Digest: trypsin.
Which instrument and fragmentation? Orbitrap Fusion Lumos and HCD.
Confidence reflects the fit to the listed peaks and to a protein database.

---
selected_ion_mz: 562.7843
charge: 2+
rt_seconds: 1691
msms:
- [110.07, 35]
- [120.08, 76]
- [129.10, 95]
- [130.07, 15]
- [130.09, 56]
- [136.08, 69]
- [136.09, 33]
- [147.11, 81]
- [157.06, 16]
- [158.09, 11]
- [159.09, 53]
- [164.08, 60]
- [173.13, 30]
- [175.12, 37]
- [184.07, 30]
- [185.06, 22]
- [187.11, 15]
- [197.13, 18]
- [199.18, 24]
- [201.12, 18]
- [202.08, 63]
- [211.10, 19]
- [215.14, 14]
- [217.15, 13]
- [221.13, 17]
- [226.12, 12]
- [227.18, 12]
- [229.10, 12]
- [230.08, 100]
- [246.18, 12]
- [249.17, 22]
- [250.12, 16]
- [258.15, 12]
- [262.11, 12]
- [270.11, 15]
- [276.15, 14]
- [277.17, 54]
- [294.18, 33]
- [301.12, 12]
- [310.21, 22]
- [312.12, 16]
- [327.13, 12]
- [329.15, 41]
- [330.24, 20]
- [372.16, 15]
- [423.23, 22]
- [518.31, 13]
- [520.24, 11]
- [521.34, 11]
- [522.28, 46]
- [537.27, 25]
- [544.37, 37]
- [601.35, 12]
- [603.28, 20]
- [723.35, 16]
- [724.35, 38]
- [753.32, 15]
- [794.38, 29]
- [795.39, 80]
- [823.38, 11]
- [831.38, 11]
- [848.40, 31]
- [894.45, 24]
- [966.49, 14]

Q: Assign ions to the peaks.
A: 147.11 y1; 294.18 y2; 522.28 y4; 848.40 y7; 164.08 b1; 277.17 b2; 603.28 b5; 831.38 b7; 129.10 y1-H2O; 130.09 y1-NH3; 136.09 a1; 249.17 a2; 327.13 internal PND; 110.07 H immonium; 120.08 F immonium

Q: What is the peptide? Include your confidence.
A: (+26)-HLPNDPMFK
Assignment confidence: 85%

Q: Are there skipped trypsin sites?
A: None.